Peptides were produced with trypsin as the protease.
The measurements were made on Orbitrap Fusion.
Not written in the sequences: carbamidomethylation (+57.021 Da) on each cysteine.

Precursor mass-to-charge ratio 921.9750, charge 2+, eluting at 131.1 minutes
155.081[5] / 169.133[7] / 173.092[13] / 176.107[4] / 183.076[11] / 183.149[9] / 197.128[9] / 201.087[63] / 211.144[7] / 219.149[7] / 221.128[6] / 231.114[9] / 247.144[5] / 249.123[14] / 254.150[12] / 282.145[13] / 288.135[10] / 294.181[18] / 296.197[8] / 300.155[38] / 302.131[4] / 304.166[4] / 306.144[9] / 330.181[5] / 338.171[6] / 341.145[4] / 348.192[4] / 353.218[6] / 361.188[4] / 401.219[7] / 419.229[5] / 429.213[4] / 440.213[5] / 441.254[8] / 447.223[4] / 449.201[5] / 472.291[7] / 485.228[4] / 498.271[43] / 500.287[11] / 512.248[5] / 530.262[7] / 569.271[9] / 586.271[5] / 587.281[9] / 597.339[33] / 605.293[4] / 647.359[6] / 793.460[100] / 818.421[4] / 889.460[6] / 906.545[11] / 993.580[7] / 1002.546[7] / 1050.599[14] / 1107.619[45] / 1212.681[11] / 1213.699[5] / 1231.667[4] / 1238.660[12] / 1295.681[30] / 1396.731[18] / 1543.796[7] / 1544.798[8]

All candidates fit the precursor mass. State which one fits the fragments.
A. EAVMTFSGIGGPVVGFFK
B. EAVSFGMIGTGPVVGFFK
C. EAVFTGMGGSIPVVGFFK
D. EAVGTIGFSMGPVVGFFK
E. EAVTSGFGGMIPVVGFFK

Candidate C. How many b and y ions match? 8 for A, 8 for B, 17 for C, 8 for D and 9 for E.

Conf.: 99%
Ions assigned: 793.46 is y7, 201.09 is b2, 1107.62 is y11, 498.27 is y4, 300.16 is b3, 597.34 is y5, 1295.68 is y13, 1396.73 is y14, 294.18 is y2, 249.12 is internal FT, 1050.60 is y10, 173.09 is a2, 282.15 is b3-H2O, 1238.66 is y12, 500.29 is internal PVVGF, 906.55 is y8, 183.08 is b2-H2O, 288.14 is internal FTG-H2O, 587.28 is b6-H2O, 197.13 is internal PV, 183.15 is internal IP-CO, 231.11 is internal FT-H2O, 306.14 is internal FTG, 441.25 is y3, 1544.80 is y15 isotope, 296.20 is internal PVV, 169.13 is internal PV-CO, 211.14 is internal IP, 1543.80 is y15, 219.15 is internal VF-CO, 993.58 is y9, 530.26 is b5-H2O, 353.22 is internal PVVG, 221.13 is internal FT-CO, 647.36 is internal PVVGFF, 419.23 is a4, 247.14 is internal VF, 330.18 is internal VFT-H2O, 605.29 is b6, 447.22 is b4, 304.17 is internal VGF, 429.21 is b4-H2O, 348.19 is internal VFT
Likely interfering peptide: WKGDIESFAGTSAGFPIIADEGLAVSK (3+), giving 818.42 is y8, 889.46 is y9, 1002.55 is y10, 1212.68 is y12